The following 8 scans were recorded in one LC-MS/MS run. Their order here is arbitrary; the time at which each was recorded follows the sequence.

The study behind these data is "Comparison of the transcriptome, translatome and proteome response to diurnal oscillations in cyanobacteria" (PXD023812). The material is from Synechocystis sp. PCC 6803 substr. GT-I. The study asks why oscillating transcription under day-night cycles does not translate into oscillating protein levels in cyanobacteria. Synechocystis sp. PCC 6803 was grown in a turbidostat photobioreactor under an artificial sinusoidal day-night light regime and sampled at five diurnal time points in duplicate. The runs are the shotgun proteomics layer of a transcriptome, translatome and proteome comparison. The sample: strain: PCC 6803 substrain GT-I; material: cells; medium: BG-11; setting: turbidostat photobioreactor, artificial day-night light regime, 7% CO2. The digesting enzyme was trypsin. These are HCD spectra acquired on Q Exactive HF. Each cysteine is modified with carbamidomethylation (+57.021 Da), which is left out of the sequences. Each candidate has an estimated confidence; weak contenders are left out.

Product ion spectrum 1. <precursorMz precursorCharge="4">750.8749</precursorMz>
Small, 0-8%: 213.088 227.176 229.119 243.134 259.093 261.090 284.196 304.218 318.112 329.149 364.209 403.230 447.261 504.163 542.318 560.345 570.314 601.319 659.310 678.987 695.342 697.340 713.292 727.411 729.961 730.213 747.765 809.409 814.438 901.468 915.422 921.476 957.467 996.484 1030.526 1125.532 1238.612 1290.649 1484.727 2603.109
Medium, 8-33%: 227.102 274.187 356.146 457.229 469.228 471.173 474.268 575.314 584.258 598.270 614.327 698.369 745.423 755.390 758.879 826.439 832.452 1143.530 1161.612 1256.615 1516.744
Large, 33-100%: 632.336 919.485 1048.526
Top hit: LLDDIQGAMEGLLDPEEIESSLGTAEVR
Match probability: 99%
Assigned peaks: 274.187 y2, 403.230 y3, 474.268 y4, 575.314 y5, 632.336 y6, 745.423 y7, 832.452 y8, 919.485 y9, 1048.526 y10, 1161.612 y11, 1290.649 y12, 1516.744 y14, 758.879 y14(2+), 227.176 b2, 457.229 b4, 570.314 b5, 698.369 b6, 755.390 b7, 957.467 b9, 1143.530 b11, 1256.615 b12, 1484.727 b14, 614.327 y6-H2O, 727.411 y7-H2O, 364.209 y7-H2O(2+), 814.438 y8-H2O, 901.468 y9-H2O, 1030.526 y10-H2O, 809.409 b8-NH3, 1125.532 b11-H2O, 1238.612 b12-H2O, 542.318 a5, 213.088 int. DP, 227.102 int. PE, 229.119 int. LD, 243.134 int. EI, 259.093 int. EE, 261.090 int. ME, 284.196 int. GLL, 318.112 int. MEG, 356.146 int. PEE, 469.228 int. PEEI, 471.173 int. DPEE, 598.270 int. PEEIE
tR = 76.1 min

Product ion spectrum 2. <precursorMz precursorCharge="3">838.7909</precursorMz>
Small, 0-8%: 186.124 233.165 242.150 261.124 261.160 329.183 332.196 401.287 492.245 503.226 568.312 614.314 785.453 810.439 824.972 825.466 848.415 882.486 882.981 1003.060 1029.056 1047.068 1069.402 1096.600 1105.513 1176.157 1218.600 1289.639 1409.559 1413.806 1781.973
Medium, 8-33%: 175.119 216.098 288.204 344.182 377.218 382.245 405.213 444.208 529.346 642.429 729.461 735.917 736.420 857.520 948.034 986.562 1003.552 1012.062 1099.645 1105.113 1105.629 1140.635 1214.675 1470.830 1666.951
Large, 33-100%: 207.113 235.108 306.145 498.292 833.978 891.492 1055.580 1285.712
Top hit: YAAVSQLDPVGKADLEQSLQLLR
Match probability: 99%
Assigned peaks: 175.119 y1, 288.204 y2, 401.287 y3, 529.346 y4, 642.429 y5, 729.461 y6, 857.520 y7, 986.562 y8, 1099.645 y9, 1214.675 y10, 1285.712 y11, 1413.806 y12, 1470.830 y13, 735.917 y13(2+), 785.453 y14(2+), 1666.951 y15, 833.978 y15(2+), 1781.973 y16, 891.492 y16(2+), 948.034 y17(2+), 1012.062 y18(2+), 1055.580 y19(2+), 1105.113 y20(2+), 1140.635 y21(2+), 1176.157 y22(2+), 235.108 b2, 306.145 b3, 405.213 b4, 492.245 b5, 848.415 b8, 824.972 y15-H2O(2+), 825.466 y15-NH3(2+), 882.486 y16-H2O(2+), 882.981 y16-NH3(2+), 1003.060 y18-H2O(2+), 1003.552 y18-NH3(2+), 1047.068 y19-NH3(2+), 1096.600 y20-NH3(2+), 207.113 a2, 377.218 a4, 186.124 int. GK, 216.098 int. SQ, 242.150 int. QL, 329.183 int. SQL, 382.245 int. PVGK, 444.208 int. SQLD, 568.312 int. PVGKAD, 736.420 y13(2+) iso1
tR = 55.8 min

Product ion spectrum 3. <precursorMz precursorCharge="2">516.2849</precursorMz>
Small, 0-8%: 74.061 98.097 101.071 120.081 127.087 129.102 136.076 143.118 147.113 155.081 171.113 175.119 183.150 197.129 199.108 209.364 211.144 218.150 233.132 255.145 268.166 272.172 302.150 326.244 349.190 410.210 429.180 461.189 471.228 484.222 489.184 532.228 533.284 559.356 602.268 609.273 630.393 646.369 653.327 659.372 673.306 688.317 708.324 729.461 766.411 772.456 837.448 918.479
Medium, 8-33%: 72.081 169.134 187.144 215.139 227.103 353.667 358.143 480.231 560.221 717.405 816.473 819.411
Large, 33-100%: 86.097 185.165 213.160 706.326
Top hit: LVIPEMMAK
Match probability: 99%
Assigned peaks: 147.113 y1, 218.150 y2, 349.190 y3, 480.231 y4, 609.273 y5, 706.326 y6, 353.667 y6(2+), 819.411 y7, 410.210 y7(2+), 918.479 y8, 213.160 b2, 326.244 b3, 129.102 y1-H2O, 688.317 y6-H2O, 185.165 a2, 183.150 int. IP-CO, 199.108 int. PE-CO, 211.144 int. IP, 227.103 int. PE, 358.143 int. PEM, 471.228 int. IPEM, 489.184 int. PEMM, 560.221 int. PEMMA, 72.081 V immonium, 86.097 L/I immonium
tR = 45.6 min

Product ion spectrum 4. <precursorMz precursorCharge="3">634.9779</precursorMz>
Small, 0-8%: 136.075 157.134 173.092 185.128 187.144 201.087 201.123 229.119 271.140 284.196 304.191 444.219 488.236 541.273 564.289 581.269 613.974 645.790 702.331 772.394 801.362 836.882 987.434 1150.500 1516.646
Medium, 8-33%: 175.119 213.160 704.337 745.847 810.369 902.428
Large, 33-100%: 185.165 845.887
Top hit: VLAESIEADRDYPPGDR
Match probability: 99%
Assigned peaks: 175.119 y1, 444.219 y4, 541.273 y5, 271.140 y5(2+), 704.337 y6, 488.236 y8(2+), 581.269 y10(2+), 645.790 y11(2+), 702.331 y12(2+), 745.847 y13(2+), 810.369 y14(2+), 845.887 y15(2+), 902.428 y16(2+), 213.160 b2, 284.196 b3, 836.882 y15-H2O(2+), 185.165 a2, 157.134 int. LA-CO, 173.092 int. AE-CO, 185.128 int. LA, 201.087 int. AE, 201.123 int. SI, 136.075 Y immonium
tR = 32.1 min

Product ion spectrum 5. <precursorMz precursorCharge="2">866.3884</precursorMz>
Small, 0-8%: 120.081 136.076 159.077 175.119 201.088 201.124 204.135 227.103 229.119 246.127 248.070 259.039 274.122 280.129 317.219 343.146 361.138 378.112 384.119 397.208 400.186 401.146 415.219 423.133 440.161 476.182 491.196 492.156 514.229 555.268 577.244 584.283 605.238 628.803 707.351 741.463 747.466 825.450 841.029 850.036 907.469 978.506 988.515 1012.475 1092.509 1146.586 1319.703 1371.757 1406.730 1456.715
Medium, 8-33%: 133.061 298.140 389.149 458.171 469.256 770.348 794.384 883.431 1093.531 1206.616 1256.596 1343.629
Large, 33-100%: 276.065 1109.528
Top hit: DCLSFPELGEDFFR
Match probability: 99%
Assigned peaks: 175.119 y1, 469.256 y3, 584.283 y4, 770.348 y6, 883.431 y7, 1012.475 y8, 1109.528 y9, 555.268 y9(2+), 1256.596 y10, 628.803 y10(2+), 1343.629 y11, 1456.715 y12, 276.065 b2, 389.149 b3, 476.182 b4, 1092.509 y9-NH3, 458.171 b4-H2O, 605.238 b5-H2O, 248.070 a2, 201.124 int. LS, 227.103 int. PE, 246.127 int. CL-CO, 274.122 int. CL, 397.208 int. PELG, 120.081 F immonium
tR = 68.3 min

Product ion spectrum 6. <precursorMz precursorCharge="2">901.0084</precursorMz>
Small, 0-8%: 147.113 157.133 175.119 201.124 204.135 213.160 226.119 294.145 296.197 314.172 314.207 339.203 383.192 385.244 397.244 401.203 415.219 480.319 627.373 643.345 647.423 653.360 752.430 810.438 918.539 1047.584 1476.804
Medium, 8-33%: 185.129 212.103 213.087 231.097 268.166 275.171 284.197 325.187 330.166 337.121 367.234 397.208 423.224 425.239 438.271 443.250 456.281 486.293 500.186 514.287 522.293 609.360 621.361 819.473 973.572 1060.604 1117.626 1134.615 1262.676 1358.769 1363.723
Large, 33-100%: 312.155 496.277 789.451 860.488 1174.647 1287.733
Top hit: ETVLALGGSLAPAVVFEK
Match probability: 99%
Assigned peaks: 147.113 y1, 423.224 y3, 522.293 y4, 621.361 y5, 789.451 y7, 860.488 y8, 973.572 y9, 1060.604 y10, 1117.626 y11, 1174.647 y12, 1287.733 y13, 1358.769 y14, 231.097 b2, 330.166 b3, 443.250 b4, 514.287 b5, 627.373 b6, 213.087 b2-H2O, 312.155 b3-H2O, 425.239 b4-H2O, 496.277 b5-H2O, 609.360 b6-H2O, 810.438 b9-H2O, 486.293 a5, 157.133 int. LA-CO, 185.129 int. LA, 201.124 int. TV, 213.160 int. VL, 268.166 int. PAV, 284.197 int. VLA, 296.197 int. TVL-H2O, 314.207 int. TVL, 339.203 int. APAV, 367.234 int. PAVV, 385.244 int. TVLA, 643.345 int. PAVVFE
tR = 61.8 min

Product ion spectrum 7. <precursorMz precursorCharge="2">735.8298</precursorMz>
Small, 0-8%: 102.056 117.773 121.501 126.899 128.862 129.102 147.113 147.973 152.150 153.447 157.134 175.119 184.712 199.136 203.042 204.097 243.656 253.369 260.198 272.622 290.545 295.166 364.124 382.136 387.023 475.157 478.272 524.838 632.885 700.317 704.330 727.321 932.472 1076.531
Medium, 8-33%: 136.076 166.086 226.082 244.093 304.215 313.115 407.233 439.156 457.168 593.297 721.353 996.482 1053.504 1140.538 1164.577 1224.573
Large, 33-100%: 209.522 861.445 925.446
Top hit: ENSSGAGFQDAM[Oxidation]LK
Match probability: 99%
Assigned peaks: 147.113 y1, 260.198 y2, 407.233 y3, 478.272 y4, 593.297 y5, 721.353 y6, 925.446 y8, 996.482 y9, 1053.504 y10, 1140.538 y11, 244.093 b2, 129.102 y1-H2O, 704.330 y6-NH3, 861.445 y8-CH4SO, 226.082 b2-H2O, 313.115 b3-H2O, 457.168 b5-H2O, 102.056 a1, 727.321 precursor-NH3(2+)
tR = 30.7 min

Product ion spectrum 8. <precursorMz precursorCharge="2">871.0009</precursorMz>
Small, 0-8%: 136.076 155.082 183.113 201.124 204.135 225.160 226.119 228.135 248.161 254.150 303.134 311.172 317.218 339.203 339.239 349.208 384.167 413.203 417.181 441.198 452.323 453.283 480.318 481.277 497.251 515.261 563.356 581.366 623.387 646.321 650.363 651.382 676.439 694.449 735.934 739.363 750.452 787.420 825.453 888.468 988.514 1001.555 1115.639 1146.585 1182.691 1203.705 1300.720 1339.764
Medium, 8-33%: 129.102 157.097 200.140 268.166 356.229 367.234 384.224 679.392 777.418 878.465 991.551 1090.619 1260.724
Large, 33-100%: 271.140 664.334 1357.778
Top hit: GVNLPGLVLTLPSMTTK
Match probability: 99%
Assigned peaks: 248.161 y2, 349.208 y3, 664.334 y6, 777.418 y7, 878.465 y8, 991.551 y9, 1090.619 y10, 1203.705 y11, 1260.724 y12, 1357.778 y13, 679.392 y13(2+), 735.934 y14(2+), 157.097 b2, 271.140 b3, 384.224 b4, 481.277 b5, 651.382 b7, 750.452 b8, 646.321 y6-H2O, 1339.764 y13-H2O, 129.102 a2, 356.229 a4, 453.283 a5, 623.387 a7, 155.082 int. PG, 200.140 int. NL-CO, 228.135 int. NL, 268.166 int. LPG, 367.234 int. PGLV, 417.181 int. PSMT, 480.318 int. PGLVL, 581.366 int. PGLVLT
tR = 64.9 min